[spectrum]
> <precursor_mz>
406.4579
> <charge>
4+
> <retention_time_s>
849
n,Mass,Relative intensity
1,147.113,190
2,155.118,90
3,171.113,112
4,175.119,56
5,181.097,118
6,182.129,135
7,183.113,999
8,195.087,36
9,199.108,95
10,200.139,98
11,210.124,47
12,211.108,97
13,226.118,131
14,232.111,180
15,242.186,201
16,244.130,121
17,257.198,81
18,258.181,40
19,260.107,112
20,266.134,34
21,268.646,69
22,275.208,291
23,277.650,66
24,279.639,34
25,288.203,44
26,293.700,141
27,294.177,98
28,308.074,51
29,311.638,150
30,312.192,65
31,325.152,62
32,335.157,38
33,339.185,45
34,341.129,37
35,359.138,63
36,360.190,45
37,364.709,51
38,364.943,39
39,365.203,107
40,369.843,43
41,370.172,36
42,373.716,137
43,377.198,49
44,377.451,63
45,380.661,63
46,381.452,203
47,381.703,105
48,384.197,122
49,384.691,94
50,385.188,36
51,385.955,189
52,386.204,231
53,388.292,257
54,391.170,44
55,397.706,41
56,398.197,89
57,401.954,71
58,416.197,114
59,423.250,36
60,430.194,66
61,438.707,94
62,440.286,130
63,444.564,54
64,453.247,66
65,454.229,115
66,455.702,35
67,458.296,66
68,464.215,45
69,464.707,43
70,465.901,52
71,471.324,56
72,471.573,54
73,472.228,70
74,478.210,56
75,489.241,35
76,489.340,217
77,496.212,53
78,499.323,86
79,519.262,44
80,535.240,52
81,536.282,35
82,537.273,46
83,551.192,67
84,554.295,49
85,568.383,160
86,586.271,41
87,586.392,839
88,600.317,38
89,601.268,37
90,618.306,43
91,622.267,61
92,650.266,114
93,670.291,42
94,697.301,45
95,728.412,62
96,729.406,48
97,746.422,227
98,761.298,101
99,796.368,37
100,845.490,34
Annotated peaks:
586.392 → y5
275.208 → y2
388.292 → y3
746.422 → y6
489.340 → y4
147.113 → y1
568.383 → y5-H2O
293.700 → y5(2+)
373.716 → y6(2+)
440.286 → PTLK internal
454.229 → b4-NH3
365.203 → y6-NH3(2+)
761.298 → b6-NH3
200.139 → a2
211.108 → b2-NH3
257.198 → y2-H2O
401.954 → parent-H2O(4+)
551.192 → DKM(ox)C(cam) internal
453.247 → b4-H2O
430.194 → b7-H2O(2+)
312.192 → PTL internal
359.138 → C(cam)PT internal
380.661 → b6-H2O(2+)
325.152 → b3-H2O
728.412 → y6-H2O
471.324 → y4-H2O
465.901 → y11(3+)
535.240 → KM(ox)C(cam)V internal
364.709 → y6-H2O(2+)
554.295 → b5-CH4SO
210.124 → b2-H2O
258.181 → y2-NH3
341.129 → C(cam)PT-H2O internal
601.268 → b5-NH3
423.250 → y7(2+)
845.490 → y7
Putative IDs: {"QVDKM(ox)C(cam)VC(cam)PTLKK": "very strong"}
Calculated mass: 1621.7990 Da
Error: +2.1 ppm
Intensity explained: 42%
Cleavages seen: 8 of 12
Source protein: 2S seed storage protein 5 (SESA5, Q9FH31)
Taxon: Arabidopsis thaliana
Neutral mass: 1621.802 Da

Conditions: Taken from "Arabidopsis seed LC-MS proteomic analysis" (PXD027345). Material from Arabidopsis thaliana was analysed. Conditions of this sample: strain: Columbia-0; material: germinating seeds; genotype: wild type; extract: total protein, chloroform/methanol precipitation, tryptic digest. The peptides come from proteins digested with trypsin. Instrument used: Q Exactive HF. Fragmentation used: HCD.